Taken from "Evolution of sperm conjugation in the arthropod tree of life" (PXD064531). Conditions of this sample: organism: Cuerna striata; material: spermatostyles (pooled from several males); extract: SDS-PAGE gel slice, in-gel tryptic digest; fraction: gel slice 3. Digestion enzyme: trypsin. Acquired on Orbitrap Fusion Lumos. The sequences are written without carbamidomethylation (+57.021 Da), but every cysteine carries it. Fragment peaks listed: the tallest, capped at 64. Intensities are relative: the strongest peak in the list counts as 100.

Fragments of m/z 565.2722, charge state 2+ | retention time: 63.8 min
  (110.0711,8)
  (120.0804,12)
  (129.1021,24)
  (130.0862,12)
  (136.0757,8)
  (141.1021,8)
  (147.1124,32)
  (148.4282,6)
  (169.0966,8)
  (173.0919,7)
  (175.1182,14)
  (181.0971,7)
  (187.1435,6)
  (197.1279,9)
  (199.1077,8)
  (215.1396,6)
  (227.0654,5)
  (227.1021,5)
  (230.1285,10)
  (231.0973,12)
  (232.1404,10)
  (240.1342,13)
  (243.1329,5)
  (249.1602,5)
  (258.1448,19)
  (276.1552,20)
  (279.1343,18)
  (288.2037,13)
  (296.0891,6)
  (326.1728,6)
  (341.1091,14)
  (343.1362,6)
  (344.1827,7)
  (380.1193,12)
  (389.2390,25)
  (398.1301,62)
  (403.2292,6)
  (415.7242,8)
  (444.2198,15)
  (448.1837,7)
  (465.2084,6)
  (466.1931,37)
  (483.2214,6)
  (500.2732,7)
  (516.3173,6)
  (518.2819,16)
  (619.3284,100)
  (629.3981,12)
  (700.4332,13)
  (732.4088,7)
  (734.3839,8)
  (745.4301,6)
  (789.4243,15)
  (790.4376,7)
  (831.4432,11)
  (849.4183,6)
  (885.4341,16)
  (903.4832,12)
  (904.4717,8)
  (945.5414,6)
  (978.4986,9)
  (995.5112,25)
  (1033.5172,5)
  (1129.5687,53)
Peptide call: (pyro)-QDNGITEIEK
How sure: 99%
Could also be: none in contention
PTMs: cyclisation to pyroglutamate on the N-terminus
Elemental formula: C47H76N12O20
Error: -0.0 ppm
Bonds covered: 8 of 9
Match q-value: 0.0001
Stretches of unproven order: Q1-D2
Marked peaks:
129.1021 y1-H2O+
130.0862 y1-NH3+
147.1124 y1+
187.1435 internal IT-CO
197.1279 internal IT-H2O
215.1396 internal IT
227.0654 b2+
231.0973 internal TE
243.1329 internal EI
258.1448 y2-H2O+
276.1552 y2+
326.1728 internal ITE-H2O
341.1091 b3+
344.1827 internal ITE
380.1193 b4-H2O+
389.2390 y3+
398.1301 b4+
500.2732 y4-H2O+
518.2819 y4+
619.3284 y5+
732.4088 y6+
903.4832 y8+